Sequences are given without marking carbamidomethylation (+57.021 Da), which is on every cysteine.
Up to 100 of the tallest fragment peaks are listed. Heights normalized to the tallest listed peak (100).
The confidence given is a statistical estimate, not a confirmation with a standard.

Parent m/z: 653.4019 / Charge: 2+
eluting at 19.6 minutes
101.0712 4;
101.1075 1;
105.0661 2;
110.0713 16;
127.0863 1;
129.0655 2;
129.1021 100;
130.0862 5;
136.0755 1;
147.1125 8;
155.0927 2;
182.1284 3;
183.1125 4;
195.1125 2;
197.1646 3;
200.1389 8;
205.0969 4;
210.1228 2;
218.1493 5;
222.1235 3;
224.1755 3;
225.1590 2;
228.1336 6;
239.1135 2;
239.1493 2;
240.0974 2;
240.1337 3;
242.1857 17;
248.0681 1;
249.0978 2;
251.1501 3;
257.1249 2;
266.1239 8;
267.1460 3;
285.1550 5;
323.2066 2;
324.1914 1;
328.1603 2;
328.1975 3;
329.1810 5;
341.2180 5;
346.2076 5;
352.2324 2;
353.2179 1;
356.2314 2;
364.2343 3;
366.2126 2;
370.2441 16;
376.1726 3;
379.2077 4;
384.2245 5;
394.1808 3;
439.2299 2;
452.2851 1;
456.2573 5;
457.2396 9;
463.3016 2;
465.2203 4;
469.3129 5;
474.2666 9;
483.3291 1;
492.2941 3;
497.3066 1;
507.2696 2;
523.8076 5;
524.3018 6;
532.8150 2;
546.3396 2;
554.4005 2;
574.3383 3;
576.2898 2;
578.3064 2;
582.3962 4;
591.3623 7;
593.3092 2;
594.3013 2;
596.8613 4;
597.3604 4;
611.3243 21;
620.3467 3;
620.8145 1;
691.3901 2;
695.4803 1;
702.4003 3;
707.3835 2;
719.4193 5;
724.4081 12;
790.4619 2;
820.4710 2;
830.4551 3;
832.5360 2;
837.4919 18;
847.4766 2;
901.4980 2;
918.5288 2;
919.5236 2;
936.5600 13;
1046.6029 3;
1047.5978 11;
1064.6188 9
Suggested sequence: LKQVLLHQQAK
Confidence in the match: near certain, 99%
Mods: none; Formula: C59H104N18O15; Monoisotopic mass: 1304.7929 Da; Precursor error: -2.8 ppm; Matched intensity: 76%; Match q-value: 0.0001; Protein: Lactotransferrin (LTF, P02788); Location: 628-638; Organism: Homo sapiens; Measured neutral mass: 1304.789 Da
Interpreted peaks:
101.0712  immonium Q
101.1075  immonium K
110.0713  immonium H
129.1021  y1-18
130.0862  y1-17
147.1125  y1
200.1389  y2-18
218.1493  y2
224.1755  b2-18
225.1590  b2-17
228.1336  int. QV
242.1857  b2
251.1501  int. LH
257.1249  int. QQ
266.1239  int. HQ
328.1603  int. QQA
328.1975  y3-18
329.1810  y3-17
341.2180  int. QVL
346.2076  y3
352.2324  b3-18
353.2179  b3-17
356.2314  int. KQV
364.2343  int. LLH
370.2441  b3
379.2077  int. LHQ
394.1808  int. HQQ
452.2851  b4-17
456.2573  y4-18
457.2396  y4-17
463.3016  int. VLLH
465.2203  int. HQQA
469.3129  b4
474.2666  y4
492.2941  int. LLHQ
507.2696  int. LHQQ
524.3018  y9-17^2
532.8150  y9^2
554.4005  a5
582.3962  b5
594.3013  y5-17
596.8613  y10^2
597.3604  y10^2 iso1
611.3243  y5
695.4803  b6
707.3835  y6-17
724.4081  y6
820.4710  y7-17
832.5360  b7
837.4919  y7
936.5600  y8
1047.5978  y9-17
1064.6188  y9

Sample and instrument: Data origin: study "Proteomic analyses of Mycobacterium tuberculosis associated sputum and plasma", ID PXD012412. Species listed for the study: Mycobacterium tuberculosis and Homo sapiens. The sample: extract: FASP tryptic digest. The proteins were cleaved with trypsin. The instrument was Q Exactive, and the fragmentation method was HCD.